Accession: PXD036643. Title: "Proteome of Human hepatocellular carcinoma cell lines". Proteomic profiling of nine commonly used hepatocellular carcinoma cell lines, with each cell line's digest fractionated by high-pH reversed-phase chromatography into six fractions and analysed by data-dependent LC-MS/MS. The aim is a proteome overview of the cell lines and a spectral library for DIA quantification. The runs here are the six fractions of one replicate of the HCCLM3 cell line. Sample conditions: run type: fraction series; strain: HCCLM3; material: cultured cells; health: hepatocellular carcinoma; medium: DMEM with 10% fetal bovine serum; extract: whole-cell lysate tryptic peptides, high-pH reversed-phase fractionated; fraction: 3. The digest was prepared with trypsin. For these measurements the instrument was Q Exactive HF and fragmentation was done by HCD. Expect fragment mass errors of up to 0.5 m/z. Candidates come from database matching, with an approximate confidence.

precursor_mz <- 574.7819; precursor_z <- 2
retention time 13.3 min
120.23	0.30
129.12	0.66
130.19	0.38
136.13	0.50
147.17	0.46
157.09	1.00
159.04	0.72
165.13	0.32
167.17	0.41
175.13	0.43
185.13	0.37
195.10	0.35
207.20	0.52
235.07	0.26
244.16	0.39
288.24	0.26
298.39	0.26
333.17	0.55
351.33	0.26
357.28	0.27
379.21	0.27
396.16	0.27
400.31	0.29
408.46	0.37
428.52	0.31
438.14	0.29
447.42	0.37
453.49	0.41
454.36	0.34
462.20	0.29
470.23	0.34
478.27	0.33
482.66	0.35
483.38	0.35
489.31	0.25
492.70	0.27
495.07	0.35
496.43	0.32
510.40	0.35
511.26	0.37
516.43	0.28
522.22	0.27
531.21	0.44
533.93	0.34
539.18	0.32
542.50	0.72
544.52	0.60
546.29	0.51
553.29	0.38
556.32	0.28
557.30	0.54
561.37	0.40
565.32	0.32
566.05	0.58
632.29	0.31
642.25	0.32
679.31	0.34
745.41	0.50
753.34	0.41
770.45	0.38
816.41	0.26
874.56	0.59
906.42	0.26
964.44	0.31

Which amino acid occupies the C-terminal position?
Lysine (K)

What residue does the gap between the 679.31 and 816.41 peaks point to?
The step is 137.10; histidine (H) has residue mass 137.06 and matches it.

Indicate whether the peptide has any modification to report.
Negative.

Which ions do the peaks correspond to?
y1 = 147.17, y2 = 333.17, y3 = 470.23, y5 = 642.25, y6 = 770.45, y8 = 964.44, b2 = 185.13, b4 = 379.21, b7 = 679.31, b8 = 816.41, y1-H2O = 129.12, b2-H2O = 167.17, b5-H2O = 489.31, a2 = 157.09, a4 = 351.33, p-H2O++ = 566.05, imm(W) = 159.04

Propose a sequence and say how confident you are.
AIGHQGDHWK 99%

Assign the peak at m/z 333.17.
The annotation at m/z 333.17 is y2, which stands for the last 2 residues (WK), charge 1+.

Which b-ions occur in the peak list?
b2, b4, b7 and b8.